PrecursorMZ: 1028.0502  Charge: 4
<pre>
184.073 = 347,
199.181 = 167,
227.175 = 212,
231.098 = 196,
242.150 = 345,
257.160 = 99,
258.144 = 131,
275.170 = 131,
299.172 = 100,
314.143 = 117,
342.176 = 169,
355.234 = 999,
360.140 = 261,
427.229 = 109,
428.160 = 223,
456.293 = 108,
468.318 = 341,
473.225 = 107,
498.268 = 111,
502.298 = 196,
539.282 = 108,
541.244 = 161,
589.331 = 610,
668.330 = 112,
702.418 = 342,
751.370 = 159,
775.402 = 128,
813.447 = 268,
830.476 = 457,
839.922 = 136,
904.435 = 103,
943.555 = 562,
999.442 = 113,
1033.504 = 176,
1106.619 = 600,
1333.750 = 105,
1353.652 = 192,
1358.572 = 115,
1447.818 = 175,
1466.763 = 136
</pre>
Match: ILQLPDNNTNTELTEEILALQNAINNLYIQISNLQK
Certainty: 0.90
Modified residues: none
Molecular formula: C180H298N48O61
Matched intensity: 74%
Protein: Leucine-rich repeat-containing protein DDB_G0290503 isoform X1 (LOC106569441, A0ABM3CUI0)
Position in protein: 319-354
Protein's organism: Salmo salar
Measured neutral mass: 4108.172 Da
Order taken from the database: P5-E12, T14-N25, N26-L27, N33-L34, Q35-K36
What each peak is:
<pre>
184.073 = 347 [?],
199.181 = 167 [a2],
227.175 = 212 [b2],
231.098 = 196 [int(TE)],
242.150 = 345 [int(LQ)],
257.160 = 99 [y2-H2O],
258.144 = 131 [y2-NH3],
275.170 = 131 [y2],
299.172 = 100 [int(NAI)],
314.143 = 117 [?],
342.176 = 169 [int(INN)],
355.234 = 999 [b3],
360.140 = 261 [int(TEE)],
427.229 = 109 [int(ALQN)],
428.160 = 223 [?],
456.293 = 108 [?],
468.318 = 341 [b4],
473.225 = 107 [int(ELTE)],
498.268 = 111 [?],
502.298 = 196 [y4],
539.282 = 108 [?],
541.244 = 161 [?],
589.331 = 610 [y5],
668.330 = 112 [?],
702.418 = 342 [y6],
751.370 = 159 [?],
775.402 = 128 [?],
813.447 = 268 [y7-NH3],
830.476 = 457 [y7],
839.922 = 136 [?],
904.435 = 103 [?],
943.555 = 562 [y8],
999.442 = 113 [?],
1033.504 = 176 [?],
1106.619 = 600 [y9],
1333.750 = 105 [y11],
1353.652 = 192 [b12],
1358.572 = 115 [?],
1447.818 = 175 [?],
1466.763 = 136 [b13]
</pre>

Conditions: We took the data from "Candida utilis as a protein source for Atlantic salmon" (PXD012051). Taxonomy: Salmo salar. The sample: material: blood plasma. Enzyme used for proteolysis: trypsin. What were the spectra measured on? Q Exactive.